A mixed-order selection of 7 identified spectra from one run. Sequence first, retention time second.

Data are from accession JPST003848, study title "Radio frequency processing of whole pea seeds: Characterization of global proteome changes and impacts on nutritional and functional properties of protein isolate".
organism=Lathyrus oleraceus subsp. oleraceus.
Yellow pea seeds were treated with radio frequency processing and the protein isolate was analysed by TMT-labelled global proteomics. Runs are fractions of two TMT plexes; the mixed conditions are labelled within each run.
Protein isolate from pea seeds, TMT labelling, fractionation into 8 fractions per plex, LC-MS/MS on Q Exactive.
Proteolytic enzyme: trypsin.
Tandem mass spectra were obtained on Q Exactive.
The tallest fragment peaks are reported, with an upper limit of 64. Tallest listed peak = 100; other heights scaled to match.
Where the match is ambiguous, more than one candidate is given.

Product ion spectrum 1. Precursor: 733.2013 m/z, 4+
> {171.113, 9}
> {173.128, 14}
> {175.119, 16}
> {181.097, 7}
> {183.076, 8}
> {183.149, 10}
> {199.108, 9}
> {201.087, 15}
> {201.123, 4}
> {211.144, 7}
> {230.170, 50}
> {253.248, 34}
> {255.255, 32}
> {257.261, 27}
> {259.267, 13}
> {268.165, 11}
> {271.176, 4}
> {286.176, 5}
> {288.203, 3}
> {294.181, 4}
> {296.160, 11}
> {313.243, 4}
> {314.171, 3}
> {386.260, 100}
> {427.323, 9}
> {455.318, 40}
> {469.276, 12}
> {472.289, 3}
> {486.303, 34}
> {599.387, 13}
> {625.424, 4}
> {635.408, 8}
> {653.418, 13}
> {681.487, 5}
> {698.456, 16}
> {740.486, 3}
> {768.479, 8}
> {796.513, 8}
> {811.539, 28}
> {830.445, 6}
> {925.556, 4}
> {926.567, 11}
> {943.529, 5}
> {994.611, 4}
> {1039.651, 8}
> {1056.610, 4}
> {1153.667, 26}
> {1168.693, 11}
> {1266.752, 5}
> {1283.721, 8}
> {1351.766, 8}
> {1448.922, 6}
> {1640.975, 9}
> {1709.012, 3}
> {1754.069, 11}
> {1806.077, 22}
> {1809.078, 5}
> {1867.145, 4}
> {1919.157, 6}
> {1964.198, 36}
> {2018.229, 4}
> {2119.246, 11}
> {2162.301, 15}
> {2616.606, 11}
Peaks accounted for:
175.119 → y1
183.076 → b2-H2O
201.087 → b2
230.170 → whole tag
271.176 → y2-NH3
286.176 → a3
288.203 → y2
296.160 → b3-H2O
314.171 → b3
469.276 → y4-NH3
486.303 → y4
599.387 → y5
653.418 → PK[TMT6plex]PT internal
681.487 → PLLK[TMT6plex] internal
698.456 → y6
740.486 → a5
768.479 → b5
796.513 → PLLK[TMT6plex]D internal
811.539 → y7
925.556 → y14-NH3 2+
926.567 → y8
1039.651 → y9
1168.693 → y10
1283.721 → y11
1640.975 → y12
1754.069 → y13
1867.145 → y14
1964.198 → y15
2119.246 → b15
2162.301 → y17
2616.606 → y19
Call: [Acetyl]-ASLPK[TMT6plex]PTPLLK[TMT6plex]DELDIVIPTIR
ID confidence: 0.99
Retention time: 87.4 min

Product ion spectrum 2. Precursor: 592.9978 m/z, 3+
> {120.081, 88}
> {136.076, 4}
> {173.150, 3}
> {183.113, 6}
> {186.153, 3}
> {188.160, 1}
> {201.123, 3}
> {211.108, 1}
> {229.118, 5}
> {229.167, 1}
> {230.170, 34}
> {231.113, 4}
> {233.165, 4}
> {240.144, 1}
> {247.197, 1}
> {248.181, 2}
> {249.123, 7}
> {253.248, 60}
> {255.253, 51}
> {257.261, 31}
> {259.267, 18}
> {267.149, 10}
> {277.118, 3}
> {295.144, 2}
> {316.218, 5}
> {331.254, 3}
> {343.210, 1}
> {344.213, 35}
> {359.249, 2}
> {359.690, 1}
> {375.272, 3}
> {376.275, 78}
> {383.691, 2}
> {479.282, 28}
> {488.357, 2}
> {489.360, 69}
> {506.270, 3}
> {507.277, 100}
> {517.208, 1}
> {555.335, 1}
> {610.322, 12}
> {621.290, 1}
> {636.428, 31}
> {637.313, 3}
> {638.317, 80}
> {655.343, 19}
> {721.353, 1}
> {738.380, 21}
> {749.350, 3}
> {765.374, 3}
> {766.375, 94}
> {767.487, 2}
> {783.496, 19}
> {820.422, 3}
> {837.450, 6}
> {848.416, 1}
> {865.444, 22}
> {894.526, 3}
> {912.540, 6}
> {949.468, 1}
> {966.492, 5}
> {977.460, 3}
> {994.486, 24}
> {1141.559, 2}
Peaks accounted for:
120.081 → F immonium
136.076 → Y immonium
201.123 → VE-CO internal
211.108 → VE-H2O internal
229.118 → VE internal
230.170 → whole tag
249.123 → EF-CO internal
267.149 → FF-CO internal
277.118 → EF internal
295.144 → FF internal
316.218 → a1
344.213 → b1
359.249 → y1-NH3
376.275 → y1
479.282 → a2
489.360 → y2
507.277 → b2
610.322 → a3
621.290 → b3-NH3
636.428 → y3
638.317 → b3
738.380 → a4
749.350 → b4-NH3
766.375 → b4
783.496 → y4
837.450 → a5
848.416 → b5-NH3
865.444 → b5
894.526 → y5-H2O
912.540 → y5
966.492 → a6
977.460 → b6-NH3
994.486 → b6
1141.559 → b7
Call: [TMT6plex]-NYMQVEFFLK[TMT6plex]
ID confidence: 0.99
Retention time: 75.7 min

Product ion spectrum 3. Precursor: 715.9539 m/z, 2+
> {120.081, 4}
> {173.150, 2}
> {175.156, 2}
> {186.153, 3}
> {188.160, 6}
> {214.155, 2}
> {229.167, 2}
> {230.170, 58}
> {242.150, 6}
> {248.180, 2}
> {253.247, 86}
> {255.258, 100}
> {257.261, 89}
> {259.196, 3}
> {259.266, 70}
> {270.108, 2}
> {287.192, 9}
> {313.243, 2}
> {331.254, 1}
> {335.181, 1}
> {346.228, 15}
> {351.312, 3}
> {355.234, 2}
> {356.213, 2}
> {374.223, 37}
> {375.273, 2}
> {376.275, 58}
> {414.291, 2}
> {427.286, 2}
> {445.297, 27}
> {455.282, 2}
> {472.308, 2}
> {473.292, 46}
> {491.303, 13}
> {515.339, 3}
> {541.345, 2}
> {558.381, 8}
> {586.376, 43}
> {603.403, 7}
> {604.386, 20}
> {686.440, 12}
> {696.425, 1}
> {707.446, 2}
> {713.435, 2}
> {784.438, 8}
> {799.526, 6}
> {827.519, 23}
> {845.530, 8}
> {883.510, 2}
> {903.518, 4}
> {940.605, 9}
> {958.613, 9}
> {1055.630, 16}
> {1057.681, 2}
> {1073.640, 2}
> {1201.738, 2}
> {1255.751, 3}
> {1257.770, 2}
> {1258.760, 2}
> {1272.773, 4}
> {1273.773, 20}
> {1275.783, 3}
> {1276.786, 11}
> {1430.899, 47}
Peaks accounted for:
230.170 → whole tag
259.196 → a1
287.192 → b1
346.228 → a2
355.234 → LQI internal
356.213 → b2-H2O
374.223 → b2
376.275 → y1
445.297 → a3
455.282 → b3-H2O
473.292 → b3
491.303 → y2
558.381 → a4
586.376 → b4
604.386 → y3
696.425 → b5-H2O
707.446 → p-NH3 2+
799.526 → a6
827.519 → b6
845.530 → y5
940.605 → b7
958.613 → y6
1055.630 → b8
1057.681 → y7
1430.899 → p
Call: [TMT6plex]-GSVLQILDK[TMT6plex]
ID confidence: 0.99
Retention time: 65.5 min

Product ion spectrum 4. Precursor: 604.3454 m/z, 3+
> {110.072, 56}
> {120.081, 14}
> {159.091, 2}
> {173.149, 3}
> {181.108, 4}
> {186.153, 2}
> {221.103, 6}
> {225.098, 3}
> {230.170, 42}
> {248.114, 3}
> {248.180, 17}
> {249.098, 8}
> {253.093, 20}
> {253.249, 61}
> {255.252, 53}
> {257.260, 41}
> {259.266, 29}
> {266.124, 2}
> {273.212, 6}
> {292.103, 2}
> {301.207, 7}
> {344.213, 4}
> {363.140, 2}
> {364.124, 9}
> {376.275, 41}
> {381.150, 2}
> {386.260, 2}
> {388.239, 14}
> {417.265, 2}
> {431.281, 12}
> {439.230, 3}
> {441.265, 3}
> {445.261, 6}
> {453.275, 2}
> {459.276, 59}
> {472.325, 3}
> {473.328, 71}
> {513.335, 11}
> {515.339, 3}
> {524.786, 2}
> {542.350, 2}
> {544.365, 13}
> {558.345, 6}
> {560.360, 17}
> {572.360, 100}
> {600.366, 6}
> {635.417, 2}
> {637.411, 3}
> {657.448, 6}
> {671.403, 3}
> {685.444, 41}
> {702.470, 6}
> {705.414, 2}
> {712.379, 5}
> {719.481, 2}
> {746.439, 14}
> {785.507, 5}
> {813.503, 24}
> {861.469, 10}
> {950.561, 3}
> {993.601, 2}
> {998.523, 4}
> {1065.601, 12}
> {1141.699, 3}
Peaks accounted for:
110.072 → H immonium
159.091 → W immonium
225.098 → HD-CO internal
230.170 → whole tag
253.093 → HD internal
266.124 → QH internal
273.212 → a1
301.207 → b1
376.275 → y1
381.150 → QHD internal
388.239 → b2
431.281 → a3
441.265 → b3-H2O
459.276 → b3
473.328 → y2
524.786 → b8-NH3 2+
542.350 → y3-H2O
544.365 → a4
560.360 → y3
572.360 → b4
657.448 → a5
685.444 → b5
746.439 → y4
785.507 → a6
813.503 → b6
861.469 → y5
950.561 → b7
998.523 → y6
Call: [TMT6plex]-ASALIQHDWSPK[TMT6plex]
ID confidence: 0.99
Retention time: 49.0 min

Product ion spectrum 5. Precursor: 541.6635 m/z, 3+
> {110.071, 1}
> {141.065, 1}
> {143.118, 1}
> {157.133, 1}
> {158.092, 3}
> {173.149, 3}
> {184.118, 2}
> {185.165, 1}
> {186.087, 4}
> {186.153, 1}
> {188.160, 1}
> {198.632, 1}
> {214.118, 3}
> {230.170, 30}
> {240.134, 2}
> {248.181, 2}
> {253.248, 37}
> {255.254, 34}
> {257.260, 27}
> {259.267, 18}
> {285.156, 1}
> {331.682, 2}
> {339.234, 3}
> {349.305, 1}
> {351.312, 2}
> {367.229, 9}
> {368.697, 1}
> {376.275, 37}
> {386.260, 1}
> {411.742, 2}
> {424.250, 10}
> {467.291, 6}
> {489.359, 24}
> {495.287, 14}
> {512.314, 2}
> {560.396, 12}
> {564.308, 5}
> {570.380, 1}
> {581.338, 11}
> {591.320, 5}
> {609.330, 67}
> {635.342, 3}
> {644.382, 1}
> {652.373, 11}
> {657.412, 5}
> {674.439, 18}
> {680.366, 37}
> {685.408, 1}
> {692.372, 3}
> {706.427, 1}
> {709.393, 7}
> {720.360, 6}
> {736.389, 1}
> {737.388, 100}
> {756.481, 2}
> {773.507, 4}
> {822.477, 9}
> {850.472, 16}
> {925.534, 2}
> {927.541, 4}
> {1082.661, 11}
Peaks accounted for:
110.071 → H immonium
158.092 → AN-CO internal
184.118 → b1 2+
186.087 → AN internal
214.118 → VN internal
230.170 → whole tag
285.156 → VNA internal
331.682 → b5-H2O 2+
339.234 → a1
367.229 → b1
376.275 → y1
424.250 → b2
467.291 → a3
489.359 → y2
495.287 → b3
560.396 → y3
581.338 → a4
591.320 → b4-H2O
609.330 → b4
652.373 → a5
657.412 → y4-NH3
674.439 → y4
680.366 → b5
709.393 → a6
720.360 → b6-NH3
737.388 → b6
756.481 → y5-NH3
773.507 → y5
822.477 → a7
850.472 → b7
Call: [TMT6plex]-HGANAGLVNALK[TMT6plex]
ID confidence: 0.99
Retention time: 39.5 min

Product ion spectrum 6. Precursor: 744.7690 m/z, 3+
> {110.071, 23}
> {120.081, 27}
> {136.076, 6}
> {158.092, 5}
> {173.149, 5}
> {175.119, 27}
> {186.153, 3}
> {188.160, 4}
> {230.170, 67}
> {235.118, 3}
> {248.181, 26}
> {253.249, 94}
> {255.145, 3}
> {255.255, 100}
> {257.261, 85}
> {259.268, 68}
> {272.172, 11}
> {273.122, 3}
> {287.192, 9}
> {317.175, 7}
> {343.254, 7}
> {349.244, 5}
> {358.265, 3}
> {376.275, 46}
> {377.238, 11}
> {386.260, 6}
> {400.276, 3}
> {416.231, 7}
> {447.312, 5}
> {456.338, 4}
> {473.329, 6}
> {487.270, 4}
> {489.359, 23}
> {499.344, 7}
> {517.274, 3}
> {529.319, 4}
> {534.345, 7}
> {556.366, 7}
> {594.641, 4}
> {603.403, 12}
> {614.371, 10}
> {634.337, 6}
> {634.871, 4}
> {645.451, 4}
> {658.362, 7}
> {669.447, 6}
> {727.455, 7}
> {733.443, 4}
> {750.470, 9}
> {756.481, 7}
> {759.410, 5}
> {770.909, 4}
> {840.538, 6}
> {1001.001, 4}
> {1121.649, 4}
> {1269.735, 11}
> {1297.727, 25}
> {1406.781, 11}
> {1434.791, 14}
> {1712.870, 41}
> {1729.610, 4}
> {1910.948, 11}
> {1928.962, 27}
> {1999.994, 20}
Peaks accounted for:
110.071 → H immonium
136.076 → Y immonium
230.170 → whole tag
343.254 → b1
358.265 → y1-H2O
376.275 → y1
400.276 → b2
489.359 → y2
499.344 → b3
614.371 → b4
645.451 → y4
727.455 → b5
840.538 → b6
Call: [TMT6plex]-LGVDILVM[Oxidation]GSHGYGVIK[TMT6plex]
ID confidence: 0.99
Retention time: 69.1 min

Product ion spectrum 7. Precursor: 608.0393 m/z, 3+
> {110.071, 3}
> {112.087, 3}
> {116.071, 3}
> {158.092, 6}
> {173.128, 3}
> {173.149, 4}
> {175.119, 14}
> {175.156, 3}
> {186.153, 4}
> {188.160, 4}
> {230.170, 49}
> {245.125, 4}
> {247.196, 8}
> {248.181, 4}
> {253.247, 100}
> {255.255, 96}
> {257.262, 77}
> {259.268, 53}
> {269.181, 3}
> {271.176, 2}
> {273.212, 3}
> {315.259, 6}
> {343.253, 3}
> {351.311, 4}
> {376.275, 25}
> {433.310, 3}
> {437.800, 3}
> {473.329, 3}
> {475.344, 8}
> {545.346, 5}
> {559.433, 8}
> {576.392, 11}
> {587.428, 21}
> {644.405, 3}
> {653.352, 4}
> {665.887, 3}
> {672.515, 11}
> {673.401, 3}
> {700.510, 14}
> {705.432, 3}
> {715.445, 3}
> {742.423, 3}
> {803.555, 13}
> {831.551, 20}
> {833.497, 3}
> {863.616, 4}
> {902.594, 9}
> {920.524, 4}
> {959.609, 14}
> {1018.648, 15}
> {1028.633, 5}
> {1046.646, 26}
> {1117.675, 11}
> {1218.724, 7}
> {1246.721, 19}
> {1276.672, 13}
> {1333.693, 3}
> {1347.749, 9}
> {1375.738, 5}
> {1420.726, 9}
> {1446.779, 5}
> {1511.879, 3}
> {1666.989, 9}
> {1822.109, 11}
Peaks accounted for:
230.170 → whole tag
376.275 → y1
475.344 → y2
559.433 → a1
576.392 → y3
587.428 → b1
672.515 → a2
700.510 → b2
705.432 → y4
803.555 → a3
831.551 → b3
902.594 → b4
920.524 → y7
959.609 → b5
1018.648 → a6
1028.633 → b6-H2O
1046.646 → b6
1117.675 → b7
1218.724 → a8
1246.721 → b8
1822.109 → p
Call: [TMT6plex]-K[TMT6plex]LMAGSAETVK[TMT6plex]
ID confidence: 0.99
Retention time: 40.9 min